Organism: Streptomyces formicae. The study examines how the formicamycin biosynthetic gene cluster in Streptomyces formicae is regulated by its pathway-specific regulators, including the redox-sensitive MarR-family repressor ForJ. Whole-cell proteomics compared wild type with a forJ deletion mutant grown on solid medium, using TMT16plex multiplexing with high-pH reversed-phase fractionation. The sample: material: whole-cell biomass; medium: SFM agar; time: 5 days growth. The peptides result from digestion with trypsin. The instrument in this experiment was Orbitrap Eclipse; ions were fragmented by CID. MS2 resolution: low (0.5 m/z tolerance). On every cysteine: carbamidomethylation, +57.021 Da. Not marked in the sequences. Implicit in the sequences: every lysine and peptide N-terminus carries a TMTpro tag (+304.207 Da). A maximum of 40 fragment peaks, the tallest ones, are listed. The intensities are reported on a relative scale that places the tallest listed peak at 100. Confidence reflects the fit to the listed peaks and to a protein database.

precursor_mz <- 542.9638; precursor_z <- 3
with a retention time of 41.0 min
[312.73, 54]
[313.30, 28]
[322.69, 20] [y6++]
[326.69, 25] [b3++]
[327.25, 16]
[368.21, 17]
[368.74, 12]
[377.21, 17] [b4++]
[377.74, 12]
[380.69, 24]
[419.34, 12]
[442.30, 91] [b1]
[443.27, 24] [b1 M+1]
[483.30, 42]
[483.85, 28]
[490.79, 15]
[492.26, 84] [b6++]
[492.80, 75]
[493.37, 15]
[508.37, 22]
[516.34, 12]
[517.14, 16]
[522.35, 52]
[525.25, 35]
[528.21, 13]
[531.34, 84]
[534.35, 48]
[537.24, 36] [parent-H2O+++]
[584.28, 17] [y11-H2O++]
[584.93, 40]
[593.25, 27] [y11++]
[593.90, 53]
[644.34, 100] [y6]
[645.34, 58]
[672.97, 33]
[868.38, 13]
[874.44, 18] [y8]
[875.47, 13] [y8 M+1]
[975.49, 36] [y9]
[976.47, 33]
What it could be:
1. HPLTTEPEAATR | 0.90
Modified residues: only the fixed ones | Calculated mass: 1625.8698 Da | Precursor error: -0.1 ppm | Explained intensity: 37% | Bond coverage: 4 of 11 | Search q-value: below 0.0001 | Protein match: ATP synthase gamma chain (atpG, A0A291QG19) | Position in protein: 65-76 | Taxon: Streptomyces formicae | Neutral mass: 1625.870 Da | Order not fixed by the main ion series: P2-L3, T5-E6, P7-R12